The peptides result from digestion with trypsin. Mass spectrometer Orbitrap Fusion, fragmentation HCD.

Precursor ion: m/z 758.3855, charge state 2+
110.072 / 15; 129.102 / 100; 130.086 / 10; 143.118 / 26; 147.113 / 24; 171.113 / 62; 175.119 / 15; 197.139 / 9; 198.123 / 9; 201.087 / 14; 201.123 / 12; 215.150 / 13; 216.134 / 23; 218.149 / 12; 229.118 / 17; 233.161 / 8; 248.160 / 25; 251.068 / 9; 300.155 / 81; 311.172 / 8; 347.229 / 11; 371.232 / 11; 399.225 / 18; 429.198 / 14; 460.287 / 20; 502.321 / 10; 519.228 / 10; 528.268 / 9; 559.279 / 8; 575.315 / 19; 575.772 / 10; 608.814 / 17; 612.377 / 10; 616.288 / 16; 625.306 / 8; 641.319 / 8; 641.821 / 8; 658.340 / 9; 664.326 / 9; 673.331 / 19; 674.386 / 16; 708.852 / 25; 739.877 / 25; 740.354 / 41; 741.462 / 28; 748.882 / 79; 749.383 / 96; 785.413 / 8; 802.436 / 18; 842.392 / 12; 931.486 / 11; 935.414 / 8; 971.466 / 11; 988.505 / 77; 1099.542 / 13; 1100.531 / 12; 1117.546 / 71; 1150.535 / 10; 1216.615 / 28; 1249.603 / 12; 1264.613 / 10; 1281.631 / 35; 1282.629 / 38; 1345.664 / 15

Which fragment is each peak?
{"y1-H2O": 129.102, "precursor-H2O++": 749.383, "b3": 300.155, "y9": 988.505, "y10": 1117.546, "b2": 171.113, "y11": 1216.615, "a2": 143.118, "y13++": 708.852, "y1": 147.113, "y4": 460.287, "y5": 575.315, "y12++": 673.331, "b4": 399.225, "y7": 802.436, "y11++": 608.814, "internal EV": 229.118, "y6": 674.386, "y12": 1345.664, "internal AEVE": 429.198, "internal AE": 201.087, "y10-H2O": 1099.542, "y2-NH3": 201.123, "y10-NH3": 1100.531, "y2": 218.149, "b8": 842.392, "y9-NH3": 971.466, "y8": 931.486, "y1-NH3": 130.086, "y12-H2O++": 664.326, "b5": 528.268, "y7-NH3": 785.413, "y10++": 559.279}

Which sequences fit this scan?
VAEVEGEQVDNKAK
P(correct): 99%

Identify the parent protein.
Mitochondrial proton/calcium exchanger protein (LETM1, O95202), residues 452 to 465.

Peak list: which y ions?
y1, y2, y4, y5, y6, y7, y8, y9, y10, y11, y12 and y13.

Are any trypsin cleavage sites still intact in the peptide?
1, on the C-terminal side of K12.

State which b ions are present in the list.
b2, b3, b4, b5 and b8.